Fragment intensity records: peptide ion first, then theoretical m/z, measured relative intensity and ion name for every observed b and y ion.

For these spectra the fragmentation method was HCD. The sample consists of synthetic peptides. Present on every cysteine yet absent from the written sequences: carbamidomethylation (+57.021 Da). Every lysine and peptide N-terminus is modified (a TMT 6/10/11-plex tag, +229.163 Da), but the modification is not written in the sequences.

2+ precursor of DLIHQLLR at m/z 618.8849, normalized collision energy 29
(175.119, 789) = y1
(345.197, 480) = b1
(354.716, 60) = b4 2+
(401.287, 60) = y3
(418.745, 659) = b5 2+
(458.281, 300) = b2
(475.287, 999) = b6 2+
(529.346, 80) = y4
(531.829, 400) = b7 2+
(571.365, 480) = b3
(666.405, 460) = y5
(708.424, 200) = b4
(779.489, 240) = y6
(836.483, 230) = b5
(892.573, 569) = y7
(949.567, 260) = b6
(1062.651, 629) = b7

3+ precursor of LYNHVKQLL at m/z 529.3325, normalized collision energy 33
(132.102, 41) = y1
(245.186, 27) = y2
(343.254, 41) = b1
(373.245, 27) = y3
(379.213, 999) = b4 2+
(428.748, 246) = b5 2+
(483.819, 82) = y6 2+
(506.318, 96) = b2
(607.377, 342) = b6 2+
(620.361, 698) = b3
(622.372, 41) = y8 2+
(671.406, 55) = b7 2+
(730.502, 616) = y4
(757.419, 192) = b4
(829.571, 151) = y5
(856.488, 14) = b5

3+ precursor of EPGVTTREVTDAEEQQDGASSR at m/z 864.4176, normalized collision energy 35
(175.119, 270) = y1
(349.183, 40) = y3
(359.213, 719) = b1
(477.242, 999) = y5
(485.780, 100) = b7 2+
(513.287, 50) = b3
(550.301, 60) = b8 2+
(592.269, 70) = y6
(612.355, 150) = b4
(650.359, 40) = b10 2+
(707.872, 889) = b11 2+
(713.403, 70) = b5
(720.327, 60) = y7
(743.391, 90) = b12 2+
(807.912, 250) = b13 2+
(814.451, 50) = b6
(848.386, 130) = y8
(872.434, 190) = b14 2+
(936.463, 100) = b15 2+
(977.428, 160) = y9
(1000.492, 90) = b16 2+
(1058.006, 410) = b17 2+
(1086.516, 70) = b18 2+
(1106.471, 70) = y10
(1117.020, 899) = y21 2+
(1122.035, 80) = b19 2+
(1165.551, 60) = b20 2+
(1177.508, 639) = y11
(1292.535, 80) = y12
(1393.583, 130) = y13
(1414.738, 50) = b11

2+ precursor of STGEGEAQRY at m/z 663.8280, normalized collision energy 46
(182.081, 80) = y1
(317.202, 260) = b1
(338.182, 100) = y2
(418.250, 160) = b2
(466.241, 30) = y3
(475.271, 230) = b3
(537.278, 230) = y4
(573.291, 40) = b9 2+
(604.314, 490) = b4
(661.335, 589) = b5
(723.342, 270) = y6
(790.378, 999) = b6
(852.385, 20) = y7
(861.415, 220) = b7
(909.406, 140) = y8
(989.474, 170) = b8
(1010.454, 100) = y9

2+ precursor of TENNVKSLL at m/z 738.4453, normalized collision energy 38
(245.186, 10) = y2
(331.218, 370) = b1
(332.218, 20) = y3
(460.260, 410) = b2
(572.840, 959) = b6 2+
(573.340, 330) = y8 2+
(574.303, 240) = b3
(616.356, 999) = b7 2+
(672.898, 699) = b8 2+
(688.346, 539) = b4
(689.476, 569) = y4
(787.415, 460) = b5
(902.587, 110) = y6
(1016.630, 200) = y7
(1144.673, 20) = b6
(1145.673, 180) = y8

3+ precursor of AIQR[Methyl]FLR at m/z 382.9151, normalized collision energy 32
(175.119, 999) = y1
(218.139, 70) = y3 2+
(288.203, 310) = y2
(301.207, 639) = b1
(303.198, 40) = y4 2+
(356.737, 739) = b4 2+
(367.227, 80) = y5 2+
(414.291, 809) = b2
(423.769, 260) = y6 2+
(430.271, 440) = b5 2+
(435.271, 789) = y3
(486.813, 509) = b6 2+
(542.350, 300) = b3

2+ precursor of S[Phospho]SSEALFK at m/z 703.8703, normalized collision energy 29
(376.276, 999) = y1
(397.169, 779) = b1
(484.201, 50) = b2
(523.344, 599) = y2
(636.428, 390) = y3
(700.275, 170) = b4
(707.465, 539) = y4
(771.312, 170) = b5
(836.508, 150) = y5
(884.396, 180) = b6
(923.540, 170) = y6
(1010.572, 490) = y7
(1031.465, 130) = b7

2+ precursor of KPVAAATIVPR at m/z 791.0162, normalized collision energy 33
(175.119, 80) = y1
(272.172, 250) = y2
(371.240, 50) = y3
(463.315, 30) = b5 2+
(498.834, 110) = b6 2+
(549.358, 509) = b7 2+
(585.372, 40) = y5
(587.428, 899) = b1
(605.900, 380) = b8 2+
(655.434, 340) = b9 2+
(656.409, 30) = y6
(727.446, 40) = y7
(783.549, 40) = b3
(798.483, 50) = y8
(854.586, 50) = b4
(897.552, 30) = y9
(925.624, 60) = b5
(994.604, 999) = y10
(996.661, 30) = b6
(1097.708, 80) = b7
(1210.792, 110) = b8
(1309.861, 190) = b9

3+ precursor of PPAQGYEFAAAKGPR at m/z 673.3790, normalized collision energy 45
(175.119, 599) = y1
(272.172, 180) = y2
(327.223, 230) = b1
(329.193, 320) = y3
(495.313, 649) = b3
(523.819, 110) = y8 2+
(588.340, 90) = y9 2+
(623.371, 500) = b4
(680.393, 999) = b5
(686.451, 130) = y4
(698.383, 70) = y11 2+
(757.488, 210) = y5
(762.412, 100) = y12 2+
(797.931, 60) = y13 2+
(828.525, 300) = y6
(843.456, 300) = b6
(846.457, 110) = y14 2+
(899.562, 360) = y7
(972.499, 490) = b7
(1046.631, 490) = y8
(1119.567, 110) = b8
(1175.673, 310) = y9
(1190.604, 140) = b9
(1261.641, 60) = b10
(1332.679, 50) = b11
(1338.737, 150) = y10
(1395.758, 380) = y11
(1523.817, 140) = y12
(1594.854, 130) = y13
(1691.907, 410) = y14

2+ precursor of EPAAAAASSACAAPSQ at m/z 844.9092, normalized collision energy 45
(147.076, 719) = y1
(234.108, 869) = y2
(331.161, 400) = y3
(359.213, 819) = b1
(402.198, 50) = y4
(456.266, 130) = b2
(527.303, 350) = b3
(598.340, 749) = b4
(669.377, 999) = b5
(740.414, 569) = b6
(811.451, 240) = b7
(898.483, 90) = b8
(985.515, 50) = b9
(1056.552, 30) = b10

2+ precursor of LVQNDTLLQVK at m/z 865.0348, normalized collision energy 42
(343.254, 999) = b1
(376.276, 500) = y1
(442.323, 380) = b2
(475.344, 200) = y2
(570.381, 140) = b3
(603.403, 130) = y3
(684.424, 50) = b4
(716.487, 80) = y4
(799.451, 210) = b5
(829.571, 30) = y5
(900.499, 120) = b6
(930.619, 30) = y6
(1013.583, 80) = b7
(1045.646, 10) = y7
(1126.667, 50) = b8
(1159.688, 10) = y8
(1254.725, 30) = b9

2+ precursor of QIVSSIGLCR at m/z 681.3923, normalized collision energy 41
(175.119, 559) = y1
(335.150, 110) = y2
(358.229, 999) = b1
(448.234, 30) = y3
(471.313, 480) = b2
(505.255, 130) = y4
(570.381, 260) = b3
(618.339, 90) = y5
(657.413, 250) = b4
(705.371, 70) = y6
(744.445, 350) = b5
(792.403, 200) = y7
(857.529, 70) = b6
(891.472, 250) = y8
(914.551, 270) = b7
(1004.556, 260) = y9
(1027.635, 30) = b8

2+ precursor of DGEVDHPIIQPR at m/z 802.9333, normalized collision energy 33
(175.119, 30) = y1
(272.172, 120) = y2
(345.197, 160) = b1
(400.230, 60) = y3
(402.219, 30) = b2
(441.711, 120) = b6 2+
(490.238, 50) = b7 2+
(513.314, 40) = y4
(531.261, 180) = b3
(546.780, 140) = b8 2+
(602.328, 30) = y10 2+
(603.322, 90) = b9 2+
(626.398, 20) = y5
(630.330, 80) = b4
(630.838, 30) = y11 2+
(667.351, 100) = b10 2+
(723.451, 280) = y6
(745.357, 939) = b5
(860.510, 999) = y7
(882.415, 190) = b6
(975.537, 60) = y8
(979.468, 10) = b7
(1074.605, 50) = y9
(1092.552, 40) = b8
(1205.636, 30) = b9
(1260.670, 90) = y11
(1333.695, 30) = b10
(1430.748, 20) = b11

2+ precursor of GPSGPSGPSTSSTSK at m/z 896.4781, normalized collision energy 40
(287.192, 999) = b1
(376.276, 709) = y1
(384.244, 120) = b2
(463.308, 609) = y2
(471.276, 679) = b3
(512.280, 20) = y8 2+
(528.298, 859) = b4
(564.355, 420) = y3
(625.351, 60) = b5
(632.833, 30) = y11 2+
(651.387, 430) = y4
(712.383, 470) = b6
(738.419, 519) = y5
(753.386, 40) = y14 2+
(769.404, 539) = b7
(839.467, 290) = y6
(866.457, 90) = b8
(926.499, 230) = y7
(953.489, 160) = b9
(1023.552, 480) = y8
(1054.537, 120) = b10
(1080.573, 390) = y9
(1141.569, 110) = b11
(1167.605, 150) = y10
(1228.601, 80) = b12
(1264.658, 240) = y11
(1321.680, 170) = y12
(1329.648, 40) = b13
(1416.680, 40) = b14
(1505.765, 110) = y14